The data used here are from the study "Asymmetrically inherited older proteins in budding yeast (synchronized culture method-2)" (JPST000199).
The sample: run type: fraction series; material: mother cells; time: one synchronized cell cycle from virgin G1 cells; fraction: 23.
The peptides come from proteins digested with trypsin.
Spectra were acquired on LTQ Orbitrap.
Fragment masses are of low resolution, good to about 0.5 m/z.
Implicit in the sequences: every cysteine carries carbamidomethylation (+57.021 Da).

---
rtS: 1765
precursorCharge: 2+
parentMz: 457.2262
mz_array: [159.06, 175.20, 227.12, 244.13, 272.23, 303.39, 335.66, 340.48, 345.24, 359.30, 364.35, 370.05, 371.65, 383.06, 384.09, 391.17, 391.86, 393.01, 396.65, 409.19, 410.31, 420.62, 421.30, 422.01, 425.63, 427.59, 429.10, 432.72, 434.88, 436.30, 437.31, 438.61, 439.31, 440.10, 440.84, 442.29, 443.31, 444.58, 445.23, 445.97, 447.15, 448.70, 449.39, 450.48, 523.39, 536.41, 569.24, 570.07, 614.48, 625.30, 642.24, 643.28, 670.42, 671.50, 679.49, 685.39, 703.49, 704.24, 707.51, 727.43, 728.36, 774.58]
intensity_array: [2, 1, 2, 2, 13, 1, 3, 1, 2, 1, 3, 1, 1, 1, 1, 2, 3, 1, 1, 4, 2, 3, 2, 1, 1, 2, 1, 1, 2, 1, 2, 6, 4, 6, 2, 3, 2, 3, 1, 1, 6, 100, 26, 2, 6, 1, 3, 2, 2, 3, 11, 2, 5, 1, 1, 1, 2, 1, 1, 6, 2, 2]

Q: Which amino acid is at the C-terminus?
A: That is arginine (R).

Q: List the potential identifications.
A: WGFNHPR [high, 99%]

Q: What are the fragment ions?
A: {"272.23": "y2", "409.19": "y3", "523.39": "y4", "670.42": "y5", "335.66": "y5^2+", "727.43": "y6", "364.35": "y6^2+", "642.24": "b5", "625.30": "b5-NH3", "448.70": "p-H2O^2+", "410.31": "y3 iso1", "643.28": "b5 iso1", "671.50": "y5 iso1", "728.36": "y6 iso1"}